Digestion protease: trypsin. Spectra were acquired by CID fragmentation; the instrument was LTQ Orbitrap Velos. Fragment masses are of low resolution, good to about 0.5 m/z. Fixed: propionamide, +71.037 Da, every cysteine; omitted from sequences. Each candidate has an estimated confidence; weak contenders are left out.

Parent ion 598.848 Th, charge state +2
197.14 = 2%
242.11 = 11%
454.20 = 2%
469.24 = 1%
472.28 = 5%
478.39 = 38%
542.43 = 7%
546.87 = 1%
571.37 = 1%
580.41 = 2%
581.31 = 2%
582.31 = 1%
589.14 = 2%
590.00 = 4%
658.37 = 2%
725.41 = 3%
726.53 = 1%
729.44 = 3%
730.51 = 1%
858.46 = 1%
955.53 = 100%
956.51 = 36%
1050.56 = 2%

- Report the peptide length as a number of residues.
  11 residues in total.

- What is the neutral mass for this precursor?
  Multiplying (m/z − 1.00728) by 2 gives a neutral mass of 1195.681 Da.

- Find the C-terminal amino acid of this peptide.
  K (lysine).

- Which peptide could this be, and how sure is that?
  IKPEASVPLDK (confidence 99%)

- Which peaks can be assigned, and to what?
  472.28 -> y4, 729.44 -> y7 +ASV, 955.53 -> y9 +PE, 478.39 -> y9^2, 542.43 -> y10^2 +K, 242.11 -> b2 +IK, 725.41 -> b7, 1050.56 -> b10 +PLD, 454.20 -> y4-H2O, 590.00 -> prec-H2O^2, 726.53 -> b7 iso1, 730.51 -> y7 iso1, 956.51 -> y9 iso1

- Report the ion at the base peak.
  m/z 955.53 is identified as y9, representing the last 9 residues (PEASVPLDK), charge 1+.

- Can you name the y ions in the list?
  y4, y7, y9 and y10.

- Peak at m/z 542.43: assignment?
  m/z 542.43 is due to y10^2, that is, the last 10 residues (KPEASVPLDK), charge 2+.

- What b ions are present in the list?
  b2, b7 and b10.